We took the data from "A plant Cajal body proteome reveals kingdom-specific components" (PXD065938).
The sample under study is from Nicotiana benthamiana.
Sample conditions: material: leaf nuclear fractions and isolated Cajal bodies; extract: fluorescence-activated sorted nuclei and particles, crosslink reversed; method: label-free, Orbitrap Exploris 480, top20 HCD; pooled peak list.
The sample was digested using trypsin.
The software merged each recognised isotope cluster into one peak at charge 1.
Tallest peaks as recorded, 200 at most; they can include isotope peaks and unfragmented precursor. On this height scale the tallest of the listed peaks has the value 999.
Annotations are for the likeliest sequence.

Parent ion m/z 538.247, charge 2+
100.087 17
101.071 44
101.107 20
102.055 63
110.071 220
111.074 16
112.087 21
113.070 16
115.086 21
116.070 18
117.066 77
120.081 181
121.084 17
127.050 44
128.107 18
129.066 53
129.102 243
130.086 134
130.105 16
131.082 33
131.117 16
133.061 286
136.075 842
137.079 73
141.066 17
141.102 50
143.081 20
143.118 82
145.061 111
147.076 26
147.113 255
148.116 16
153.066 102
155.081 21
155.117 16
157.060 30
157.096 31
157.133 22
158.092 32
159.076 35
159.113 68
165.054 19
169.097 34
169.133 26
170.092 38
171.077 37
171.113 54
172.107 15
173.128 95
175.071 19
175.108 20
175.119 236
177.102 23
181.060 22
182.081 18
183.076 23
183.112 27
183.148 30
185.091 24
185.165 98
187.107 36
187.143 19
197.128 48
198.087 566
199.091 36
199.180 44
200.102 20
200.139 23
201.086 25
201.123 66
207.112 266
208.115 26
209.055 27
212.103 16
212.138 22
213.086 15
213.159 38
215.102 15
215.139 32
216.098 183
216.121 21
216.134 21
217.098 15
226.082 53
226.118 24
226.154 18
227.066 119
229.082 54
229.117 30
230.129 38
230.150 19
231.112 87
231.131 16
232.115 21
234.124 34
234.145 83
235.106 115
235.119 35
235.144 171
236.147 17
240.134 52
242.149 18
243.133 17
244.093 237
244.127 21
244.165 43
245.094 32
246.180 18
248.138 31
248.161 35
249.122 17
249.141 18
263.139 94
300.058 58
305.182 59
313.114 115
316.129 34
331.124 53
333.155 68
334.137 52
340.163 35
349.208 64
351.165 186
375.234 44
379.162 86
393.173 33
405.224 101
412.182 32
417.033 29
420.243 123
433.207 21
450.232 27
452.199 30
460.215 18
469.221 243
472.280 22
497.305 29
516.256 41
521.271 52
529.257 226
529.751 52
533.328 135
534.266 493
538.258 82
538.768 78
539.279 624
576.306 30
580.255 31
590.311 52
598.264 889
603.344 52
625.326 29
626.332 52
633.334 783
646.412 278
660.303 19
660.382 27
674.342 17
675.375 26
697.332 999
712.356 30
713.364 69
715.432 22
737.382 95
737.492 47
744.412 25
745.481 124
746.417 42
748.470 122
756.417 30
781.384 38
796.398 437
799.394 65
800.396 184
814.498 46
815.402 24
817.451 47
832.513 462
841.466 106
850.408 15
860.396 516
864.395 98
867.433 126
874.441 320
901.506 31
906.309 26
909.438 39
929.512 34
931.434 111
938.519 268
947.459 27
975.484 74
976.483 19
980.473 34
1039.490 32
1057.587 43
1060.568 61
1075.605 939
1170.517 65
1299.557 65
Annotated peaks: 175.119: y1 | 469.221: y3 | 598.264: y4 | 697.332: y5 | 860.396: y6 | 931.434: y7 | 145.061: b2 | 216.098: b3 | 379.162: b4 | 158.092: y1-NH3 | 405.224: y3-CH4SO | 452.199: y3-NH3 | 534.266: y4-CH4SO | 580.255: y4-H2O | 633.334: y5-CH4SO | 340.163: y5-H2O^2+ | 796.398: y6-CH4SO | 867.433: y7-CH4SO | 127.050: b2-H2O | 198.087: b3-H2O | 460.215: b5-H2O | 117.066: a2 | 351.165: a4 | 102.055: E immonium | 112.087: R-NH3 immonium | 120.081: F immonium | 136.075: Y immonium | 121.084: F immonium isotope | 137.079: Y immonium isotope | 199.091: b3-H2O isotope
Ranking:
1) GSAYVEFM[+15.9949]R (prob. 99%)
PTMs: oxidation on M8
Molecular formula: C47H70N12O15S
Matched intensity: 40%
Bonds covered: 6 of 8
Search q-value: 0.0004
Measured neutral mass: 1074.479 Da
Order taken from the database: G1-S2, F7-M8